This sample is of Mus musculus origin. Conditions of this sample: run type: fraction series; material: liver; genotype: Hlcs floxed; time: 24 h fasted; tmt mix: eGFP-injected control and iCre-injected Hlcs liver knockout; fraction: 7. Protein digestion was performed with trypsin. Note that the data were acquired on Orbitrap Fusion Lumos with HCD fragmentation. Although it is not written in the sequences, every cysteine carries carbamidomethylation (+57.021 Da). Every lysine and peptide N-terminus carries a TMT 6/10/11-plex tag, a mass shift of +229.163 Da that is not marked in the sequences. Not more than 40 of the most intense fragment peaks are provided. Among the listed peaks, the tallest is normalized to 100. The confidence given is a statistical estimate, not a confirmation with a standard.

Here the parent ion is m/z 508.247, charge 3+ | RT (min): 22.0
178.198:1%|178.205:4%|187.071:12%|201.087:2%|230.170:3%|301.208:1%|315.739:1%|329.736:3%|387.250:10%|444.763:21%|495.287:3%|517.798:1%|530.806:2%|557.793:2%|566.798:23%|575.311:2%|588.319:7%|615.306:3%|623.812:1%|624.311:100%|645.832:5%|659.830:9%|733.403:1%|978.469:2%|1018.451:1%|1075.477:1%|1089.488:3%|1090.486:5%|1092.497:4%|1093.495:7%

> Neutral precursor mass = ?
1521.719 Da, found by subtracting 1.00728 from the m/z and multiplying the difference by 3.

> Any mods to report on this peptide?
The answer is no.

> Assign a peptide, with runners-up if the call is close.
AKDDEDDAEG
Match probability: 99%

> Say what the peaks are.
301.208,b1
329.736,b2++
387.250,b3++
444.763,b4++
566.798,b6++
624.311,b7++
659.830,b8++
187.071,y2-H2O
557.793,b6-H2O++
615.306,b7-H2O++
201.087,AE internal
588.319,KDD internal
230.170,tag ion

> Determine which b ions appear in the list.
b1, b2, b3, b4, b6, b7 and b8.

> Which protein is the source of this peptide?
UPF0688 protein C1orf174 homolog (Q80WR5), residues 221 to 230; it is shared, with other genes numbering 1.